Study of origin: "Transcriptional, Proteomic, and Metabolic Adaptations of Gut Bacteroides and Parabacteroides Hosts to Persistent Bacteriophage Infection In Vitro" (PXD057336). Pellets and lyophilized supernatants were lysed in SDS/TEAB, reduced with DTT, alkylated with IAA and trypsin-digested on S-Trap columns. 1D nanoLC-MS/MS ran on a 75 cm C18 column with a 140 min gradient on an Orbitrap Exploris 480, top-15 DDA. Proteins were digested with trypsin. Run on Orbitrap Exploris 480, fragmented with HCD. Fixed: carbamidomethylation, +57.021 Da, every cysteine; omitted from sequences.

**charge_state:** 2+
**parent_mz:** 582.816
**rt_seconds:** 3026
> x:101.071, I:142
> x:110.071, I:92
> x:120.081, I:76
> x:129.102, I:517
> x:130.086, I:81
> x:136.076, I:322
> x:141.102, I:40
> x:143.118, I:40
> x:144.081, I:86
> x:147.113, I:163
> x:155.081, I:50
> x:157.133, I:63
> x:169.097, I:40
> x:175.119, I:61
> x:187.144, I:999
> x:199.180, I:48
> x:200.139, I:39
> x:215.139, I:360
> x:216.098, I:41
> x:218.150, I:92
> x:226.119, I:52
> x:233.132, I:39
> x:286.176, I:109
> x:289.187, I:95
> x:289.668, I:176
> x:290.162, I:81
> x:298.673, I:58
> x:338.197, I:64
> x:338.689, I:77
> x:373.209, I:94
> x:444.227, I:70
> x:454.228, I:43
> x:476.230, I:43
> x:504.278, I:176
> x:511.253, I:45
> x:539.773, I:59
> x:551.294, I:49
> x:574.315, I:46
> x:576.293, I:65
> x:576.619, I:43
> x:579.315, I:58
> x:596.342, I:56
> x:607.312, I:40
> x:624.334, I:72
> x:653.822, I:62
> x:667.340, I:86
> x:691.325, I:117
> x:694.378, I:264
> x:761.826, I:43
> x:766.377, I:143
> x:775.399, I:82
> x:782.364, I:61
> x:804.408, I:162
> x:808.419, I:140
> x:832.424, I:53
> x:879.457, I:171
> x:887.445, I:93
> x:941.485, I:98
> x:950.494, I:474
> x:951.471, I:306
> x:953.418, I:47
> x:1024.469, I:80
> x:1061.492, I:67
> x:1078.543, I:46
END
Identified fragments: 147.113 is y1+, 694.378 is y6+, 808.419 is y7+, 879.457 is y8+, 950.494 is y9+, 215.139 is b2+, 286.176 is b3+, 129.102 is y1-H2O+, 130.086 is y1-NH3+, 579.315 is y5-H2O+, 290.162 is y5-H2O++, 338.689 is y6-H2O++, 454.228 is b5-NH3+, 187.144 is a2+, 136.076 is immonium Y
Suggested sequence: TLAANPSYSIK - near certain, 99%
Modified residues: none
Theoretical neutral mass: 1163.6186 Da
Share of listed intensity explained: 50%
Bond coverage: 5 of 10
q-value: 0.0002
Neutral mass: 1163.617 Da